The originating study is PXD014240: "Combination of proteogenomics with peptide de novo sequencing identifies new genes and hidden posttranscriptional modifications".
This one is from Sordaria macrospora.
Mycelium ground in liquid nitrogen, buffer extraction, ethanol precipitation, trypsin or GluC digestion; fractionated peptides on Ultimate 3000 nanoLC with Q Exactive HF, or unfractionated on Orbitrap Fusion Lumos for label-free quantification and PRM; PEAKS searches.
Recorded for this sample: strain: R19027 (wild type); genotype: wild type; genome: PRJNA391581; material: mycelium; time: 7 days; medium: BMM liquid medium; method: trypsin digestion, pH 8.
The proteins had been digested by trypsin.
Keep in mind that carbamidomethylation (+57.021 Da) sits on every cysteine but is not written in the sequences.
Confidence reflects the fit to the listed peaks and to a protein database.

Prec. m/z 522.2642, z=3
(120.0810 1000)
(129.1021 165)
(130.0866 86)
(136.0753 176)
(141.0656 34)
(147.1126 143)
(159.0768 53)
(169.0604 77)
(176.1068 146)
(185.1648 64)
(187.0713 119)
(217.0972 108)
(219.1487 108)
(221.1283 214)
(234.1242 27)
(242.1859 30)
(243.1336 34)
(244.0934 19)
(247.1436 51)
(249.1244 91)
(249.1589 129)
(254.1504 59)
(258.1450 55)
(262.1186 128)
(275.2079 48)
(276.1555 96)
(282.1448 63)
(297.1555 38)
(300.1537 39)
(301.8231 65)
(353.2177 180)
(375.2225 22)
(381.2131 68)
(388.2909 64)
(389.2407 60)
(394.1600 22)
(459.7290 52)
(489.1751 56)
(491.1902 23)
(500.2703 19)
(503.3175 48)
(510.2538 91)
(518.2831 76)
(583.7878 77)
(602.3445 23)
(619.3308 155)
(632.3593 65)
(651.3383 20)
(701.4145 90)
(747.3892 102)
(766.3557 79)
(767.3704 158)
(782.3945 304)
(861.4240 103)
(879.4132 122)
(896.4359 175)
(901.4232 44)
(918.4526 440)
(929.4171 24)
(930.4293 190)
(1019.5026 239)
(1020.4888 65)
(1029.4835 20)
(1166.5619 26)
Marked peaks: 120.0810: imm F; 129.1021: y1-H2O; 130.0866: y1-NH3; 147.1126: y1; 159.0768: a2; 169.0604: b2-H2O; 187.0713: b2; 219.1487: int. VF-CO; 221.1283: int. FT-CO; 242.1859: int. LK; 247.1436: int. VF; 249.1244: int. FT; 275.2079: y2; 282.1448: b3-H2O; 300.1537: b3; 381.2131: b4-H2O; 388.2909: y3; 459.7290: y8++; 503.3175: y4; 510.2538: y9++; 583.7878: y10++; 632.3593: y5; 747.3892: y6; 861.4240: y7; 901.4232: y8-NH3; 918.4526: y8; 1019.5026: y9; 1166.5619: y10
Sequences that fit:
1) EGLVFTGNDEDLKK, 90%
Modified residues: none | Molecular formula: C68H109N17O25 | Calculated monoisotopic mass: 1563.7781 Da | Intensity explained: 55% | Backbone bonds with an ion: 12 of 13 | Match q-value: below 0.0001 | Species: Sordaria macrospora | Residues the ladder does not order: E1-G2
Likely also present: FNYTELEK/2 at m/z 522.26, with 262.1186: b2; 276.1555: y2; 389.2407: y3; 518.2831: y4; 619.3308: y5; 782.3945: y6; 896.4359: y7